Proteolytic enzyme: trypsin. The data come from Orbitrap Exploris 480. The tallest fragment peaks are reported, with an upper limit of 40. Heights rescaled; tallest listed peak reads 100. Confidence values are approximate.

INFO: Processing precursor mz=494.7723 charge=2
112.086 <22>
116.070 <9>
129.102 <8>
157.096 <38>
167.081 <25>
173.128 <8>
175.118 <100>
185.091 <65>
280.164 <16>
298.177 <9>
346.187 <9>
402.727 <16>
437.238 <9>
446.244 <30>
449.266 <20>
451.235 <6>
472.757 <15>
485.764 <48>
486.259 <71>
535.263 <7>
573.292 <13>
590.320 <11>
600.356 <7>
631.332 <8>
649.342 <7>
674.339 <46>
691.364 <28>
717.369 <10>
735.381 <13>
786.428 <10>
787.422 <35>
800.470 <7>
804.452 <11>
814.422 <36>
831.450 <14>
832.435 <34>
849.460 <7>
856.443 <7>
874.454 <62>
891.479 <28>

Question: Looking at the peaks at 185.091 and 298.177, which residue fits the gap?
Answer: The difference is 113.086, which corresponds to leucine or isoleucine (L/I), residue mass 113.084.

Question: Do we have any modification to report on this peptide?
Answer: Yes, namely carbamidomethylation on C5.

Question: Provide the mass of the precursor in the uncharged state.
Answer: Evaluating 2 × (m/z − 1.00728) gives 987.530 Da.

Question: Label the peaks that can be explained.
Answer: [(175.118, "y1+ +R"), (590.320, "y4+ +C[+57.0215]VR"), (691.364, "y5+ +T"), (346.187, "y5++"), (804.452, "y6+ +I"), (402.727, "y6++"), (891.479, "y7+ +S"), (446.244, "y7++"), (185.091, "b2+ +PS"), (298.177, "b3+ +I"), (814.422, "b7+"), (573.292, "y4-NH3+"), (674.339, "y5-NH3+"), (787.422, "y6-NH3+"), (874.454, "y7-NH3+"), (437.238, "y7-H2O++"), (167.081, "b2-H2O+"), (280.164, "b3-H2O+"), (157.096, "a2+"), (786.428, "a7+"), (485.764, "precursor-H2O++"), (486.259, "precursor-NH3++"), (112.086, "imm(R-NH3)")]

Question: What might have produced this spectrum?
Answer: PSITC[+57.0215]VRR
Confidence: very strong
Could also be: none found

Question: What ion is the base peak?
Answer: Peak at m/z 175.118, assigned y1+: the last residue (R), charge 1+.

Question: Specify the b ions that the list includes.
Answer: b2, b3 and b7.